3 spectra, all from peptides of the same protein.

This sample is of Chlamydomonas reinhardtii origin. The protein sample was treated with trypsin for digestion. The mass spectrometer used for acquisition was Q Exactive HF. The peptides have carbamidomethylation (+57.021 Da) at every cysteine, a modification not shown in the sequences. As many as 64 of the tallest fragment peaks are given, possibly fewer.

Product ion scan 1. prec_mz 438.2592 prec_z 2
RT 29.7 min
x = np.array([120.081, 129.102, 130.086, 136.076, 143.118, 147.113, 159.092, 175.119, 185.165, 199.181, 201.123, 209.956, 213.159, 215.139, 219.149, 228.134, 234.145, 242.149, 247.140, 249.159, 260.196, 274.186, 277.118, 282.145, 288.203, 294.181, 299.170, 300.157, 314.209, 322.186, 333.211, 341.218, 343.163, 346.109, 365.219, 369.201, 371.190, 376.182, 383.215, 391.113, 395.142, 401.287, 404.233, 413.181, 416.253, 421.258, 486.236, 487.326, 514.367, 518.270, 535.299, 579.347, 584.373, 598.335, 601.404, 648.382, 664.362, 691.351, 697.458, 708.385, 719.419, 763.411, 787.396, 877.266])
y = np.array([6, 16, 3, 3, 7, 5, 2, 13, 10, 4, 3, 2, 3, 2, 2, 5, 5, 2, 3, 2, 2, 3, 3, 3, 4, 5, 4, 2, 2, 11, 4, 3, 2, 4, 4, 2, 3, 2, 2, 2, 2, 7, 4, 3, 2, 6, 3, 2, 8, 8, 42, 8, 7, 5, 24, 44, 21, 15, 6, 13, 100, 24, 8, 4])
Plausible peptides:
* GVAINFVR (confidence 0.99)
Fragment matches: 120.081 = imm F, 129.102 = a2+, 175.119 = y1+, 228.134 = b3+, 274.186 = y2+, 299.170 = internal-AIN, 341.218 = b4+, 404.233 = y3-NH3+, 421.258 = y3+, 518.270 = y4-NH3+, 535.299 = y4+, 648.382 = y5+, 719.419 = y6+

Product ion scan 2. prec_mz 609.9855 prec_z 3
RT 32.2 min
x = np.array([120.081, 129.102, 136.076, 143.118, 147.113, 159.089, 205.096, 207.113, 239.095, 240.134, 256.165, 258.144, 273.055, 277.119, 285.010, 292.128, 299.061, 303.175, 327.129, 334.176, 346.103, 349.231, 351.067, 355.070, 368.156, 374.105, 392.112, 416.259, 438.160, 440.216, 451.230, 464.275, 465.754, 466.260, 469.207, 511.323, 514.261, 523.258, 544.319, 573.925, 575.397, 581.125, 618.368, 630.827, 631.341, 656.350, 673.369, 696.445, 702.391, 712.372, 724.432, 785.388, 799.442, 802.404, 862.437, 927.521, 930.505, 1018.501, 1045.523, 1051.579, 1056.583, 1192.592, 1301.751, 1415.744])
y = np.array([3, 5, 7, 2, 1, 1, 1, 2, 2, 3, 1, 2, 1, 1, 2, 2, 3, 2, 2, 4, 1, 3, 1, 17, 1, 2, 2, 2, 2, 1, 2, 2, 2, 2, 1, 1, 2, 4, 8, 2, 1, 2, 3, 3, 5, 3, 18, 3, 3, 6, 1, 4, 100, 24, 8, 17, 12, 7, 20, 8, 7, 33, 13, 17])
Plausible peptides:
* GLYAYGFEKPSAIQQR (confidence 0.98)
Fragment matches: 120.081 = imm F, 136.076 = imm Y, 143.118 = a2+, 292.128 = internal-AYG, 303.175 = y2+, 334.176 = b3+, 464.275 = y8++, 544.319 = y4+, 630.827 = y11++, 702.391 = y6+, 712.372 = y12++, 799.442 = y7+, 927.521 = y8+, 1056.583 = y9+

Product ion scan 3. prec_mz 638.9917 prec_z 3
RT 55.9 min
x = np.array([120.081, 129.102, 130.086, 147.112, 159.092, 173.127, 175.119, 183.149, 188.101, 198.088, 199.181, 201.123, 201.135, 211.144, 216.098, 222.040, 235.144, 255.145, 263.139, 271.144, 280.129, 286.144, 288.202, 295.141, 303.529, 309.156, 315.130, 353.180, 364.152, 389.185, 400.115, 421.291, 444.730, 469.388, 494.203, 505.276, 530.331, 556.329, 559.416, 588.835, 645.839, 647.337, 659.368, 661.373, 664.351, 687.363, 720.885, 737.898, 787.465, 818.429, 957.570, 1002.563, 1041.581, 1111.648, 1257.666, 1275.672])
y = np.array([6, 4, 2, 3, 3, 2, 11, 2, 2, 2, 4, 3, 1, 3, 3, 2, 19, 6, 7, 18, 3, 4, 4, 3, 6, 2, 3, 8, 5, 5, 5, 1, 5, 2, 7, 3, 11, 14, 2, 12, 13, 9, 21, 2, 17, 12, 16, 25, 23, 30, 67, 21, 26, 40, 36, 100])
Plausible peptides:
* VYNTFDAM[+15.9949]GLKEELLR (confidence 0.99)
Fragment matches: 120.081 = imm F, 175.119 = y1+, 235.144 = a2+, 263.139 = b2+, 288.202 = y2+, 364.152 = internal-TFD, 389.185 = internal-AM[+15.9949]GL, 530.331 = y4+, 645.839 = y11++, 659.368 = y5+, 787.465 = y6+, 957.570 = y8+, 1111.648 = y10-CH4SO+

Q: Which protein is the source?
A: RNA helicase (CHLRE_03g199647v5, A0A2K3DZM1).

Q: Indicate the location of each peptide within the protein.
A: VYNTFDAMGLKEELLR (24-39), GLYAYGFEKPSAIQQR (40-55), GVAINFVR (363-370).

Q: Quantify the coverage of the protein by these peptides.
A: 10%, that is 40 of 399 residues.